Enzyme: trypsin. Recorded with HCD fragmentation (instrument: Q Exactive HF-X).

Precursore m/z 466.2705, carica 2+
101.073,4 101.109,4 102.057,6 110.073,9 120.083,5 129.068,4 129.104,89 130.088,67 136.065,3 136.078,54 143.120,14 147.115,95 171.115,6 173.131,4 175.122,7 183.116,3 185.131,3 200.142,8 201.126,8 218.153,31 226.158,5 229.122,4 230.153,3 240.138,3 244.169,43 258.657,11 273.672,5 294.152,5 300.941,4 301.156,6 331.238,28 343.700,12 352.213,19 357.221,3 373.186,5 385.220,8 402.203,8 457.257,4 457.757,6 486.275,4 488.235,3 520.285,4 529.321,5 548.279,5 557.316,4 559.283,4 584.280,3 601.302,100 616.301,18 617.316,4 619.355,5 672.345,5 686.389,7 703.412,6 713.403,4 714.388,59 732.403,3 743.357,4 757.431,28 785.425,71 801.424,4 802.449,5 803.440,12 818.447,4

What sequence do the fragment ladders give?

For precursor m/z 466.2705 and charge 2+: neutral mass 930.526 Da.

The y-ion series, read from the C-terminus, with a start of 19.018 (water plus a proton):
y1 147.115: +128.097 = K
y2 218.153: +71.038 = A
y3 331.238: +113.085 = L/I
y 703.412: +372.174 = perhaps W + W
y 818.447: +115.035 = D
The whole peptide (MH+) lies 113.09 above the last y ion, matching L/I

b-ion series, N-terminus onward, starting at 1.007 (a proton):
b2 229.122: +228.115 = a mass that would fit D + L/I, or E + V
b3 385.220: +156.098 = R
b4 486.275: +101.055 = T
b5 601.302: +115.027 = D
b6 714.388: +113.086 = L/I
b7 785.425: +71.037 = A
Taking water and the last b ion from MH+ leaves 128.10 = K

matched_peptide = LDRTDLAK; calculated_mass = 930.513 Da. Note that the steps do not separate L from I.

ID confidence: very high
Peak identities: 147.115 (y1) | 218.153 (y2) | 331.238 (y3) | 703.412 (y6) | 352.213 (y6^2+) | 818.447 (y7) | 229.122 (b2) | 385.220 (b3) | 486.275 (b4) | 601.302 (b5) | 301.156 (b5^2+) | 714.388 (b6) | 785.425 (b7) | 129.104 (y1-H2O) | 130.088 (y1-NH3) | 200.142 (y2-H2O) | 686.389 (y6-NH3) | 343.700 (y6-NH3^2+) | 801.424 (y7-NH3) | 584.280 (b5-NH3) | 201.126 (a2) | 757.431 (a7) | 457.757 (precursor-NH3^2+) | 185.131 (internal-LA) | 373.186 (internal-DRT) | 101.109 (immonium K)